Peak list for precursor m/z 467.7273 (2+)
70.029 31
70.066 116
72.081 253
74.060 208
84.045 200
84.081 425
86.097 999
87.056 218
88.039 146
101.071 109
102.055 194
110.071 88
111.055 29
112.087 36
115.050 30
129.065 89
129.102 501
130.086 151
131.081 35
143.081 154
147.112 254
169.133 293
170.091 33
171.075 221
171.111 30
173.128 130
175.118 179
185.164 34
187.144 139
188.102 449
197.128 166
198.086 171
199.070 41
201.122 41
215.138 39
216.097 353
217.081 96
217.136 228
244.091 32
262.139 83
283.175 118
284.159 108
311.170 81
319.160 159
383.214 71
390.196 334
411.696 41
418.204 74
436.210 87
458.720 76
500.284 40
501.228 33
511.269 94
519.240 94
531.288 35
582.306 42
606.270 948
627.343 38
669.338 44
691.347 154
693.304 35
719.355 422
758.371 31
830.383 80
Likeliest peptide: NTISEAGDK
Posterior probability: 99%
Chemical formula: C37H63N11O17; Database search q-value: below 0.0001; Observed mass: 933.440 Da
Peak labels:
| m/z | ion |
|---|---|
| 147.112 | y1+ |
| 262.139 | y2+ |
| 319.160 | y3+ |
| 390.196 | y4+ |
| 519.240 | y5+ |
| 606.270 | y6+ |
| 719.355 | y7+ |
| 216.097 | b2+ |
| 129.102 | y1-H2O+ |
| 130.086 | y1-NH3+ |
| 501.228 | y5-H2O+ |
| 198.086 | b2-H2O+ |
| 199.070 | b2-NH3+ |
| 311.170 | b3-H2O+ |
| 87.056 | a1+ |
| 188.102 | a2+ |
| 458.720 | p-H2O++ |
| 101.071 | AG-CO internal |
| 129.065 | AG internal |
| 173.128 | IS-CO internal |
| 187.144 | TI-CO internal |
| 197.128 | TI-H2O internal |
| 201.122 | IS internal |
| 215.138 | TI internal |
| 217.081 | SE internal |
| 244.091 | AGD internal |
| 74.060 | immonium T |
| 84.045 | immonium E-H2O |
| 84.081 | immonium K-NH3 |
| 86.097 | immonium L/I |
| 88.039 | immonium D |
| 102.055 | immonium E |

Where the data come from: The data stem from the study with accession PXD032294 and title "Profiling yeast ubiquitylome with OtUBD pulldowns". Organism: Saccharomyces cerevisiae. Recorded for this sample: material: whole cell lysate, affinity pulldown eluate; medium: YPD; time: mid-exponential phase. Digestion enzyme: trypsin. Source instrument: Q Exactive.